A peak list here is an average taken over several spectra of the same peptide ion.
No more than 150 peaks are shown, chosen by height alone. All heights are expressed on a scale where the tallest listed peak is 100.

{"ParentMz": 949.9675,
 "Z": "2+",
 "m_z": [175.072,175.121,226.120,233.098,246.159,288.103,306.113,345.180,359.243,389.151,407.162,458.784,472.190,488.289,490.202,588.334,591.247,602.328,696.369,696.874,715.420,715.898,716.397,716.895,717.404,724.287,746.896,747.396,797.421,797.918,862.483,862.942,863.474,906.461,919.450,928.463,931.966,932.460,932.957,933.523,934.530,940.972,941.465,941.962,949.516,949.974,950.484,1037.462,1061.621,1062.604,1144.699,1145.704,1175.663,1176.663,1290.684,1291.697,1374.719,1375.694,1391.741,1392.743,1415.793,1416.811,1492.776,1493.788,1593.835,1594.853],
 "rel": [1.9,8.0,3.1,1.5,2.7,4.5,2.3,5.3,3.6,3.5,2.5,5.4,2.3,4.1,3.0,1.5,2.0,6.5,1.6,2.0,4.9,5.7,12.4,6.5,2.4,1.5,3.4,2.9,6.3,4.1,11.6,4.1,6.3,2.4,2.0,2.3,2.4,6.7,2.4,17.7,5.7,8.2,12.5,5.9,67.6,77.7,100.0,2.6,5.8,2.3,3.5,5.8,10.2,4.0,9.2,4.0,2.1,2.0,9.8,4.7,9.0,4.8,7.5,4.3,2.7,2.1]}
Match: SSMTTTDNKAFLNELAR
Est. probability: 0.99
Alternatives: none
Explained intensity: 71% | Bonds covered: 16 of 16 | Protein match: Quinone-dependent D-lactate dehydrogenase (dld, P06149) | Protein positions: 2-18 | Organism: Escherichia coli | Residues whose order the peaks leave open: none
Annotation: {"175.121": "y(1)", "246.159": "y(2)", "359.243": "y(3)", "488.289": "y(4)", "602.328": "y(5)", "715.420": "y(6)", "862.483": "y(7)", "933.523": "y(8)", "1061.621": "y(9)", "1175.663": "y(10)", "588.334": "y(10)^2", "1290.684": "y(11)", "1391.741": "y(12)", "696.369": "y(12)^2", "1492.776": "y(13)", "746.896": "y(13)^2", "1593.835": "y(14)", "797.421": "y(14)^2", "906.461": "y(16)^2", "175.072": "b(2)", "306.113": "b(3)", "407.162": "b(4)", "724.287": "b(7)", "1037.462": "b(10)", "1374.719": "y(12)-17", "288.103": "b(3)-18", "389.151": "b(4)-18", "490.202": "b(5)-18", "591.247": "b(6)-18", "940.972": "precursor-18^2", "941.465": "precursor-17^2", "949.974": "precursor^2", "233.098": "internal MT", "696.874": "y(12)^2 isotope", "747.396": "y(13)^2 isotope", "797.918": "y(14)^2 isotope", "863.474": "y(7) isotope", "934.530": "y(8) isotope", "941.962": "precursor-17^2 isotope", "950.484": "precursor^2 isotope", "1176.663": "y(10) isotope", "1291.697": "y(11) isotope", "1392.743": "y(12) isotope", "1493.788": "y(13) isotope", "1594.853": "y(14) isotope"}

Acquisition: The biological source of the sample is Escherichia coli. The fragments were produced by HCD.